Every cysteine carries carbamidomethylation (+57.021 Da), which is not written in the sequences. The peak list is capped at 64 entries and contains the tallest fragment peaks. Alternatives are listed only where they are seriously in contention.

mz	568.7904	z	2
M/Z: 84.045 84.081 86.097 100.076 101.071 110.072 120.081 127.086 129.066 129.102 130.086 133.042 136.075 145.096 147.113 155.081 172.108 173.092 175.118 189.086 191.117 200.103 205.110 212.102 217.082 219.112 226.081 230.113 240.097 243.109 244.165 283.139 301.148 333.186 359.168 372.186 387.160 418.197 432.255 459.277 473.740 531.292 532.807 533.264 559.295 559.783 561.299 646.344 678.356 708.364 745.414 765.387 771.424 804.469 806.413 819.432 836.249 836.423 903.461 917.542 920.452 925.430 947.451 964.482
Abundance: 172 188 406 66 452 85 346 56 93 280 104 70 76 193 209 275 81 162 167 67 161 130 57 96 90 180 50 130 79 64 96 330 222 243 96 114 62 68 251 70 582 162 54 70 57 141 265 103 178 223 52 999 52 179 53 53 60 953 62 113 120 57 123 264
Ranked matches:
#1 ATQAGFEVGTR - high
Modified residues: none; Mass error: +3.6 ppm; Explained intensity: 64%; Backbone bonds with an ion: 9 of 10; Neutral mass: 1135.566 Da
Peak annotations: [(84.045, "imm E-H2O"), (101.071, "imm Q"), (120.081, "imm F"), (129.066, "internal AG"), (145.096, "a2"), (155.081, "b2-H2O"), (172.108, "internal QA-CO"), (173.092, "b2"), (175.118, "y1"), (200.103, "internal QA"), (212.102, "internal TQ-H2O"), (230.113, "internal TQ"), (283.139, "b3-H2O"), (301.148, "b3"), (333.186, "y3"), (372.186, "b4"), (432.255, "y4"), (473.740, "y9-H2O++"), (533.264, "y10++"), (559.783, "prec-H2O++"), (561.299, "y5"), (708.364, "y6"), (765.387, "y7"), (836.423, "y8"), (947.451, "y9-NH3"), (964.482, "y9")]

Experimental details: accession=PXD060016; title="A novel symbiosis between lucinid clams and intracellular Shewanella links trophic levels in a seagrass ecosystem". Sample details: organism: Loripes orbiculatus with symbionts (Candidatus Thiodiazotropha taylori, Shewanella sp.); material: gill tissue; setting: intertidal seagrass sediment. Proteins were subjected to digestion with trypsin. Acquisition: HCD on Q Exactive HF.